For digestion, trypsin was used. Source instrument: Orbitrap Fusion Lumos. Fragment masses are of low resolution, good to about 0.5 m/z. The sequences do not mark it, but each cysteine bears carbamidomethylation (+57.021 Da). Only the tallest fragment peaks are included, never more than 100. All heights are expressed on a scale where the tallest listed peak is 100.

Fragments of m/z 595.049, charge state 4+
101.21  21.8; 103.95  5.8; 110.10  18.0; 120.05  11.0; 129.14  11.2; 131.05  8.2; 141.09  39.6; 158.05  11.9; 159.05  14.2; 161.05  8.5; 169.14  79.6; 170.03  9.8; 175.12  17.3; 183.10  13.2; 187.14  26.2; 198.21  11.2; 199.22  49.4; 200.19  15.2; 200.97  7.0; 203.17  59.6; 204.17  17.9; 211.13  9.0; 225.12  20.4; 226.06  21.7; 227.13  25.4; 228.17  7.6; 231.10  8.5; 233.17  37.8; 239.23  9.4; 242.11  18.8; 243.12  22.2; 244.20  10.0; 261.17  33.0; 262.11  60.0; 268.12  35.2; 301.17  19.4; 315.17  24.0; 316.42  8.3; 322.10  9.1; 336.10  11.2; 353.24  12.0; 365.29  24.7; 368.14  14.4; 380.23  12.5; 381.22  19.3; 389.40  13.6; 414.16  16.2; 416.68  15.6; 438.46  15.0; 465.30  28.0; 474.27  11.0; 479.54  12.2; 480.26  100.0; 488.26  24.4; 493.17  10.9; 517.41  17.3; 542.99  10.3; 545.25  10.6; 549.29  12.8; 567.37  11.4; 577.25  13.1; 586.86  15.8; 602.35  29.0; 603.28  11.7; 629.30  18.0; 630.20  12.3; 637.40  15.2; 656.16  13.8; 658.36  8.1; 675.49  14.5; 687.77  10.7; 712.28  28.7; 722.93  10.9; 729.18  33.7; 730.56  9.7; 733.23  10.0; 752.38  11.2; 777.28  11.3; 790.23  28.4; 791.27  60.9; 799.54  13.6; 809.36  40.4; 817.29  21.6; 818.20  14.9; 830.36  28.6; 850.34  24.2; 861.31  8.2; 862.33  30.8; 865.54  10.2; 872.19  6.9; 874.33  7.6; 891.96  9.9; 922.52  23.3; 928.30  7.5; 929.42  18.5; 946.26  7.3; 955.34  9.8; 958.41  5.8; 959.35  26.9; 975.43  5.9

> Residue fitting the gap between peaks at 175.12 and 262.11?
The peaks are 86.99 apart, matching serine (S) with residue mass 87.03.

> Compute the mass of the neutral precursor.
By the relation M = (m/z − 1.00728) × 4, M is 2376.167 Da.

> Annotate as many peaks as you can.
175.12,y1
262.11,y2
629.30,y5
817.29,y7
799.54,y14++
227.13,b2
928.30,y8-H2O
199.22,a2
110.10,Imm-H

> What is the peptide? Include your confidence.
ILQNPITHSLQVSESTHDDSR
Est. probability: 99%
Alternative assignments: none in contention